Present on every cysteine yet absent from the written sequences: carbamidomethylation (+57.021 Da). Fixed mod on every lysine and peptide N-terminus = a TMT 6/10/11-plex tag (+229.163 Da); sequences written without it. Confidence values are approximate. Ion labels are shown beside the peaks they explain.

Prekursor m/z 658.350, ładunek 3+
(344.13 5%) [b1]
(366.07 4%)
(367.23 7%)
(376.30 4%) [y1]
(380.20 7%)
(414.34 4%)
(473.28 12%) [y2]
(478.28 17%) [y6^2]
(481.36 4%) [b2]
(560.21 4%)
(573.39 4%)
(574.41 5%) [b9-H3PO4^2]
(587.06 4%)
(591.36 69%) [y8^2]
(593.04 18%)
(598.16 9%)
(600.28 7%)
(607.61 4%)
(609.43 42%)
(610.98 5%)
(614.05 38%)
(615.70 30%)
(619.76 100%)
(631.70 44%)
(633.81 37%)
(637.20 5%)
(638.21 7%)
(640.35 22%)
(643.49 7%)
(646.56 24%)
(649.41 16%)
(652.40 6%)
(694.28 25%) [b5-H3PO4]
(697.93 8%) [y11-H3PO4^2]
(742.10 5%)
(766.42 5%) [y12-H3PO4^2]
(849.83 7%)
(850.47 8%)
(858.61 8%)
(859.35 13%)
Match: NHGSS(+79.97)PEQVVRPK
Probability correct: 0.80
Close rivals: NHGS(+79.97)SPEQVVRPK (confidence 0.15)
Too few site-determining ions to place the modification firmly.
Protein's organism: Homo sapiens

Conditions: Source species: Homo sapiens. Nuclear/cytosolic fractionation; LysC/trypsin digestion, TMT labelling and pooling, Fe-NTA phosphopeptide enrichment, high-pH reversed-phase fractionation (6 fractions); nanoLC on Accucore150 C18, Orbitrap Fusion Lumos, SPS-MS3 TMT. Recorded for this sample: strain: HEK293T; material: cells; extract: phosphopeptide enrichment (Fe-NTA); fraction: 5. The digestion used trypsin. MS instrument: Orbitrap Fusion Lumos | fragmentation: CID. Fragment tolerance: 0.5 m/z.